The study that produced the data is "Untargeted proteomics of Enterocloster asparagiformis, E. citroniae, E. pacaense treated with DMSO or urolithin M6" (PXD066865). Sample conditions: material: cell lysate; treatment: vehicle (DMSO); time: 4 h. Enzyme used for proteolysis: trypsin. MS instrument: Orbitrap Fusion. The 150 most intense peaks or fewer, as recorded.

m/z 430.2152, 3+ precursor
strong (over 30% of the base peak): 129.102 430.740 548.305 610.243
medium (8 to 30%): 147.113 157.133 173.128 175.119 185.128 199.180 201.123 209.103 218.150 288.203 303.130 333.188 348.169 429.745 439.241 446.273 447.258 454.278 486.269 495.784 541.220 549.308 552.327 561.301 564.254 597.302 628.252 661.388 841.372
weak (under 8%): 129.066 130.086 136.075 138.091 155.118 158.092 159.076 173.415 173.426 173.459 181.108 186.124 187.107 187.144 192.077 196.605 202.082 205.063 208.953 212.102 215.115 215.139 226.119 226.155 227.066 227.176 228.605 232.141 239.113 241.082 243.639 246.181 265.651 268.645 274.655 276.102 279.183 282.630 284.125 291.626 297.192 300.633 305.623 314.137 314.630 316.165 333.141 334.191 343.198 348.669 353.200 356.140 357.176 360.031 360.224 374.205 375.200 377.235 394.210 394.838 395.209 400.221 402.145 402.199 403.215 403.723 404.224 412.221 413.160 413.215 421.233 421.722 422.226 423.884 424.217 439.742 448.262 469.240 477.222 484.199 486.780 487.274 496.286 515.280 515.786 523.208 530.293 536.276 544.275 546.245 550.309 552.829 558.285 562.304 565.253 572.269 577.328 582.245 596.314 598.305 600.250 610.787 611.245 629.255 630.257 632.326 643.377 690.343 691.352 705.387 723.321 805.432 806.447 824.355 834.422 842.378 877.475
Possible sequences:
  AHM(ox)GAGSITSNVK (0.99)
Elemental formula: C52H89N17O19S; Backbone bonds with an ion: 11 of 12; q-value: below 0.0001; Protein match: Bacterial transferase hexapeptide repeat protein (CLOSTASPAR_02667, C0D085); Residues: 135-147; Species: [Clostridium] asparagiforme
Annotated peaks: y1-18 at 129.102, y1-17 at 130.086, y1 at 147.113, a2 at 181.108, b2 at 209.103, y2 at 246.181, y5-18^2 at 265.651, y5^2 at 274.655, int M(ox)GA at 276.102, int TSN at 303.130, b7-18^2 at 305.623, b7^2 at 314.630, y3-17 at 343.198, b3 at 356.140, y3 at 360.224, int TSNV at 402.199, b4 at 413.160, y4 at 447.258, y4 isotope at 448.262, b6-64 at 477.222, b5 at 484.199, b6-18 at 523.208, y5-18 at 530.293, b6 at 541.220, y5 at 548.305, y5 isotope at 549.308, y5 2nd isotope at 550.309, b7-64 at 564.254, b7-64 isotope at 565.253, b7-18 at 610.243, b7-18 isotope at 611.245, b7 at 628.252, b7 isotope at 629.255, b7 2nd isotope at 630.257, y6-18 at 643.377, y6 at 661.388, b8-18 at 723.321, y8 at 805.432